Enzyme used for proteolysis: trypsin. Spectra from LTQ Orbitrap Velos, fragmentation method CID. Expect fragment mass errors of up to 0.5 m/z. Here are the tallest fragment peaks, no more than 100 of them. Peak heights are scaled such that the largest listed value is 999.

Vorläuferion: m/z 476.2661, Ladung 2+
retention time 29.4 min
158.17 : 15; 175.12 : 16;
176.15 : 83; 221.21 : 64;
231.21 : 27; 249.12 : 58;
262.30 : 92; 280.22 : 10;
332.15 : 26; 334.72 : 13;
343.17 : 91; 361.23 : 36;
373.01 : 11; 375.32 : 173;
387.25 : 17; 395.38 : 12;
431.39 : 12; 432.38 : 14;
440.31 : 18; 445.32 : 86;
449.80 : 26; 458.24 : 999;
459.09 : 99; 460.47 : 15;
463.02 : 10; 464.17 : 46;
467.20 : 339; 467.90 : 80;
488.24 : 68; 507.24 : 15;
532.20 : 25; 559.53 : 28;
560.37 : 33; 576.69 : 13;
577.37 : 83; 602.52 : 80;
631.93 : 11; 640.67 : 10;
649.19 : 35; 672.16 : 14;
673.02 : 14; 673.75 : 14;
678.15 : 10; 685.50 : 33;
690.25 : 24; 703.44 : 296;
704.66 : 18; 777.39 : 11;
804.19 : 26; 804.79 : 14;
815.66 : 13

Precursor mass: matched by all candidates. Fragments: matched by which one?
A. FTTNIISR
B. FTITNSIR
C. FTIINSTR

Choose A, FTTNIISR. Matched b and y ions stand at 12 for A, 8 for B and 5 for C.

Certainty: high
Ion assignments:
m/z 467.20: p-H2O^2
m/z 703.44: y6
m/z 375.32: y3
m/z 262.30: y2
m/z 343.17: y6-H2O^2
m/z 577.37: b5
m/z 602.52: y5
m/z 488.24: y4
m/z 221.21: a2
m/z 249.12: b2
m/z 464.17: b4
m/z 560.37: b5-NH3
m/z 685.50: y6-H2O
m/z 231.21: b2-H2O
m/z 332.15: b3-H2O
m/z 690.25: b6